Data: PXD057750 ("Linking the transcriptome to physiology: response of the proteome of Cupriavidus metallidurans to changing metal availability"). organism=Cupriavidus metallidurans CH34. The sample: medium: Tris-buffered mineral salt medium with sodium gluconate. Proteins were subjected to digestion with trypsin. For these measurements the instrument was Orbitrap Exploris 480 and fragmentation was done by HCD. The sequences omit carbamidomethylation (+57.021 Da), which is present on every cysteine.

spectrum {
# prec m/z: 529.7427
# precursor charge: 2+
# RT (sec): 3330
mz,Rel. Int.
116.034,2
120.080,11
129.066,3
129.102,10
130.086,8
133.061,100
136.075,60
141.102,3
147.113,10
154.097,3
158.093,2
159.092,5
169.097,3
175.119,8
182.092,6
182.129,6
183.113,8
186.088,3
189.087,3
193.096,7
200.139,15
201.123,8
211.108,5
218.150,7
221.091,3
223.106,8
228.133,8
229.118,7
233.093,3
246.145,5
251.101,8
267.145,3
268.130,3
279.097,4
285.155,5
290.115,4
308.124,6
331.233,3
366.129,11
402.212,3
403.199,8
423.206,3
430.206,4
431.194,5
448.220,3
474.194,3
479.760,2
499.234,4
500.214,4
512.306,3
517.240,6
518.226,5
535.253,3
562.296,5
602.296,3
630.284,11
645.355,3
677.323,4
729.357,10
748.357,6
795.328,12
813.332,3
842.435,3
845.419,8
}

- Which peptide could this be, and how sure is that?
  1) QVGYSYDIN - 99%

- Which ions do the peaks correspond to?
  * 133.06 = y1
* 136.08 = immonium Y
* 200.14 = a2
* 795.33 = b7-H2O
* 366.13 = SYD internal
* 223.11 = YS-CO internal
* 228.13 = b2
* 251.10 = YS internal
* 193.10 = GY-CO internal
* 229.12 = y2-NH3
* 308.12 = GYS internal
* 517.24 = b5-H2O
* 518.23 = b5-NH3
* 246.15 = y2
* 431.19 = b4-NH3
* 285.16 = b3
* 211.11 = b2-NH3
* 290.12 = GYS-H2O internal
* 279.10 = YD internal
* 430.21 = b4-H2O
* 535.25 = b5
* 267.15 = b3-H2O
* 448.22 = b4
* 813.33 = b7
* 221.09 = GY internal
* 268.13 = b3-NH3
* 233.09 = YS-H2O internal
* 116.03 = y1-NH3

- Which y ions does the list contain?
  y1 and y2.

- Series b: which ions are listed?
  b2, b3, b4, b5 and b7.

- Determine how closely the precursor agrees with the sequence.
  theoretical_mz=529.7431; error=-0.7 ppm.